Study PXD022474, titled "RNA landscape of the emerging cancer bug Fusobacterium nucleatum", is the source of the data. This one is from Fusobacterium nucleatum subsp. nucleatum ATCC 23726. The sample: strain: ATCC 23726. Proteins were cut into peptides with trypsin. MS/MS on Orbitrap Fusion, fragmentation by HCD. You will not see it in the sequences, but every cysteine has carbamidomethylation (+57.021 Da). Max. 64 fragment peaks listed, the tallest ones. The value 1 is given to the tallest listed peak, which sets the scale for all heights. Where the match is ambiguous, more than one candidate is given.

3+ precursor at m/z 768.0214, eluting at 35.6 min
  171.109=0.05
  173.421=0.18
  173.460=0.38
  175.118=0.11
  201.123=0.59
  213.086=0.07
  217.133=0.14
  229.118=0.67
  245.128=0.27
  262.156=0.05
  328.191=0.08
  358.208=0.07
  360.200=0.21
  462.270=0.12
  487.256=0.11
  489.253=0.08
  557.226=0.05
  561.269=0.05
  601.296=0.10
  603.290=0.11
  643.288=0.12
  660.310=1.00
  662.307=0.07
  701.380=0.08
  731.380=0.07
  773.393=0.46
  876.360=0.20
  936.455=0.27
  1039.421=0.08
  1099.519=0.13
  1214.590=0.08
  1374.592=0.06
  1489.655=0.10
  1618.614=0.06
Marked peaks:
175.12 y(1)+
360.20 y(4)+
245.13 y(5)++
603.29 y(6)+
660.31 y(7)+
773.39 y(8)+
936.46 y(9)+
1099.52 y(10)+
1374.59 y(12)+
229.12 b(2)+
328.19 b(3)+
643.29 y(7)-NH3+
201.12 a(2)+
487.26 internal-PFLE
Peptide: DLVPFLENCDYYIGNEGGAR, probability 99%
Modified residues: only the fixed ones
Chemical formula: C101H148N26O34S
Bonds covered: 11 of 19
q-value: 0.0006
Protein: Heptosyltransferase (HMPREF0397_0069, D5RA34)
Residues: 258-277
Organism: Fusobacterium nucleatum
Residues the ladder does not order: D1-L2, P4-N8, C9-D10, G17-A19